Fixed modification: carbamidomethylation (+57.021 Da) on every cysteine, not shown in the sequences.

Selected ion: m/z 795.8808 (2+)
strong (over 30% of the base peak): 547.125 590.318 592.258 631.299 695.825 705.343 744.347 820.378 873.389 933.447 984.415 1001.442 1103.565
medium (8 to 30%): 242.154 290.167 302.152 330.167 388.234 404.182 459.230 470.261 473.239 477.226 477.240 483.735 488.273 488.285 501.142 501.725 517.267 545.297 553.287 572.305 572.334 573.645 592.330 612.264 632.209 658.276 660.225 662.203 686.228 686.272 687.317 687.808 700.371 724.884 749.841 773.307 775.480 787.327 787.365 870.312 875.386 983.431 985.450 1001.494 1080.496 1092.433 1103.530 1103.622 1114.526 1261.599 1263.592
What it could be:
1) TVEFLQEY(ph)IVNR [0.99]
Modifications: phosphorylation on Y8 | Elemental formula: C69H108N17O24P | Calculated mass: 1589.7491 Da | Precursor error: -1.3 ppm | Intensity explained: 40% | From protein: A-kinase anchor protein 8 (AKAP8, O43823) | Measured neutral mass: 1589.747 Da | Order not fixed by the main ion series: T1-V2, Y8-I9, V10-R12
Peak identities:
388.234  y3 +VNR
744.347  y5 +Y(ph)I
873.389  y6 +E
1001.442  y7 +Q
1114.526  y8 +L
1261.599  y9 +F
631.299  y9^2
695.825  y10^2 +E
330.167  b3 +TVE
477.240  b4 +F
590.318  b5 +L
983.431  y7-H2O
984.415  y7-NH3
687.317  y10-NH3^2
459.230  b4-H2O
572.305  b5-H2O
700.371  b6-H2O
787.365  parent-NH3^2
501.142  int(QEY(ph))

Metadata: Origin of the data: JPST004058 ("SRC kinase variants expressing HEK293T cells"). Sample organism: Homo sapiens. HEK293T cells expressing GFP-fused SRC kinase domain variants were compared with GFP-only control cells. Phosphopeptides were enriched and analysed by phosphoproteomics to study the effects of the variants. Recorded for this sample: strain: HEK293T; material: cell lysate; extract: TiO2 phosphopeptide enrichment. The proteins were cleaved with trypsin.